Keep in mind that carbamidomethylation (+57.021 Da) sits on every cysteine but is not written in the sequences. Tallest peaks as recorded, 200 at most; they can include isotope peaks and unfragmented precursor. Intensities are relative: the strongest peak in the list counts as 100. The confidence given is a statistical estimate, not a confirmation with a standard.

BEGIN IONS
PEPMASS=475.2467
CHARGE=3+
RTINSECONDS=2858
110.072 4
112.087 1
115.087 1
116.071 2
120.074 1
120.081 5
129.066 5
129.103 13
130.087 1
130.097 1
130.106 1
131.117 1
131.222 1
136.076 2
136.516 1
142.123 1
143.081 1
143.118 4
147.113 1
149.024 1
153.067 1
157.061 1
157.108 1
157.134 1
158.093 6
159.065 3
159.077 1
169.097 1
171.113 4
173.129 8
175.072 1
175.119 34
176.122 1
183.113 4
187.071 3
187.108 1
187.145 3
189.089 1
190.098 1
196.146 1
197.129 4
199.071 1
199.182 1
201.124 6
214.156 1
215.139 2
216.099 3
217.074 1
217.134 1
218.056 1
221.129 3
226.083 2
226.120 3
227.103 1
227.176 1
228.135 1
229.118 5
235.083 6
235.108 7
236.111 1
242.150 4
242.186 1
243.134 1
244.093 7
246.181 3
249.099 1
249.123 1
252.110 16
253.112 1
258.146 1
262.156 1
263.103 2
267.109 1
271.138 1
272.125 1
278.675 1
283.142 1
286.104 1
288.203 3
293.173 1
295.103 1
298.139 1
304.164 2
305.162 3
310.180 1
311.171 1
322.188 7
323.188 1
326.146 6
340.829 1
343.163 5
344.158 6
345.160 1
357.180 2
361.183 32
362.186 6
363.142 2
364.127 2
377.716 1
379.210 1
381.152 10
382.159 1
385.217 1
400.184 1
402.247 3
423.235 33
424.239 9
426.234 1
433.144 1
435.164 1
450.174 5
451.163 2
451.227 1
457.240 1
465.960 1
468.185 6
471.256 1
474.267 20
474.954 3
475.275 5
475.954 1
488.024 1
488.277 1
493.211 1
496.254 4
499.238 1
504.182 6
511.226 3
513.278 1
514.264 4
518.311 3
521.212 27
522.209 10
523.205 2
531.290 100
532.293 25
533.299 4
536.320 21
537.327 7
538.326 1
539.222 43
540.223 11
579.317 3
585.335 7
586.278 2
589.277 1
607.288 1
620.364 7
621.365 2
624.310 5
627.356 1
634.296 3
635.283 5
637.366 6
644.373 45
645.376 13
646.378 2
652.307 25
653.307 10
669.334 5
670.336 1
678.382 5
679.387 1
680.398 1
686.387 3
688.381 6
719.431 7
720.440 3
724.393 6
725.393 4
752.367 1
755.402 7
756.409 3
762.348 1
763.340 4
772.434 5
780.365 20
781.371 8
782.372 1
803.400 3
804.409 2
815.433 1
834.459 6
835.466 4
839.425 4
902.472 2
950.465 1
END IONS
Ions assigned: 175.119 y1 +R, 304.164 y2 +E, 361.183 y3 +G, 531.290 y5 +GL, 644.373 y6 +L, 772.434 y7 +Q, 252.110 b2 +NH, 381.152 b3 +E, 468.185 b4 +S, 539.222 b5 +A, 652.307 b6 +L, 780.365 b7 +Q, 950.465 b9 +LG, 157.108 y1-H2O, 158.093 y1-NH3, 344.158 y3-NH3, 457.240 y4-NH3, 513.278 y5-H2O, 514.264 y5-NH3, 755.402 y7-NH3, 377.716 y7-H2O^2, 235.083 b2-NH3, 363.142 b3-H2O, 364.127 b3-NH3, 450.174 b4-H2O, 226.083 b4-NH3^2, 521.212 b5-H2O, 634.296 b6-H2O, 635.283 b6-NH3, 762.348 b7-H2O, 763.340 b7-NH3, 511.226 a5, 624.310 a6, 752.367 a7, 143.118 internal-LG-CO, 159.077 internal-SA, 171.113 internal-LG, 187.071 internal-GE, 214.156 internal-LQ-CO, 228.135 internal-GLG, 242.150 internal-LQ, 249.099 internal-HE-H2O, 267.109 internal-HE, 357.180 internal-GLGE, 110.072 imm H, 112.087 imm R-NH3, 176.122 y1 iso1, 253.112 b2 iso1, 345.160 y3-NH3 iso1, 362.186 y3 iso1, 382.159 b3 iso1, 532.293 y5 iso1, 533.299 y5 iso2, 540.223 b5 iso1, 645.376 y6 iso1, 646.378 y6 iso2, 653.307 b6 iso1, 756.409 y7-NH3 iso1, 781.371 b7 iso1, 782.372 b7 iso2
Candidate: NHESALQLGLGER
Probability correct: 99%
PTMs: none
Formula: C59H98N20O21
Mass error: -2.3 ppm
Protein match: E3 ubiquitin-protein ligase ZSWIM2 (ZSWIM2, Q8NEG5)
Protein positions: 92-104
Taxon: Homo sapiens
Precursor neutral mass: 1422.718 Da
Residues whose order the peaks leave open: N1-H2

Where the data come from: Organism: Homo sapiens. Digested with trypsin. Fragmented by HCD.